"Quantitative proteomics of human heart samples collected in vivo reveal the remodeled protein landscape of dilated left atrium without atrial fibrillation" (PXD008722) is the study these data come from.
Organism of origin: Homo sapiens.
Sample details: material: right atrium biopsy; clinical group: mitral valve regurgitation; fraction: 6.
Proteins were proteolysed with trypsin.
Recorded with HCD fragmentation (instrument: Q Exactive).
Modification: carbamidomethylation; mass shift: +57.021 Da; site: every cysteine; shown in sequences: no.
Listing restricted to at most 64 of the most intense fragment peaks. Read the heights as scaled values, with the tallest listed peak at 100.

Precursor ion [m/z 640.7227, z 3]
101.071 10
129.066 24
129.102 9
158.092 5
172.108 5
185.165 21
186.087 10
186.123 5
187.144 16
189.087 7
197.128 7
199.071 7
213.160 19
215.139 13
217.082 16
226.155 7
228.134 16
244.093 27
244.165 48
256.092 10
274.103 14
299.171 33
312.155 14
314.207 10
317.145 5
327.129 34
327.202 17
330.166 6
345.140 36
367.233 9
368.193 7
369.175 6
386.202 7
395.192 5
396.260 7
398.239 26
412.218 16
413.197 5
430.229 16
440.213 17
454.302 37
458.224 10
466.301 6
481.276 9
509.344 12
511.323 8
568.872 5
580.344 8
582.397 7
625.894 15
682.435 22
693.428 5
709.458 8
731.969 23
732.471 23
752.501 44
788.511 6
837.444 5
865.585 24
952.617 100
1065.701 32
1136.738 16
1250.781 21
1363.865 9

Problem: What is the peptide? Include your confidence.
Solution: AGDTIVLNAISILGKPLPK
Confidence: 0.99

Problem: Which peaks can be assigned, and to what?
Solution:
952.617  y_9
244.165  y_2
752.501  y_7
454.302  y_4
345.140  b_4
327.129  b_4-H2O
299.171  internal-LNA
1065.701  y_10
244.093  b_3
398.239  internal-VLNA
129.066  b_2
865.585  y_8
732.471  y_14²⁺ M+1
731.969  y_14²⁺
682.435  y_13²⁺
185.165  internal-IV-CO
1250.781  y_12
213.160  internal-IV
440.213  b_5-H2O
327.202  internal-VLN
1136.738  y_11
187.144  internal-TI-CO
217.082  internal-DT
228.134  internal-LN
430.229  a_5
625.894  y_12²⁺
274.103  internal-GDT
312.155  internal-DTI-H2O
215.139  internal-TI
101.071  a_2
256.092  internal-GDT-H2O
186.087  internal-NA
458.224  b_5
314.207  internal-TIV
129.102  y_1-H2O
1363.865  y_13
582.397  y_5
226.155  y_2-H2O
189.087  internal-DT-CO
396.260  internal-LGKP
386.202  internal-NAIS
197.128  internal-TI-H2O
199.071  internal-DT-H2O
788.511  y_15²⁺
330.166  internal-DTI
837.444  b_9-H2O
186.123  internal-GK
317.145  a_4
568.872  y_11²⁺
158.092  internal-NA-CO

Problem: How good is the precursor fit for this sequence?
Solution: theoretical_mz=640.7225; error=+0.4 ppm.

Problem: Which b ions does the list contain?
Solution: b2, b3, b4 and b5.

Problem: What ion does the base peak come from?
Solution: m/z 952.617 represents y_9, namely the last 9 residues (SILGKPLPK), charge 1+.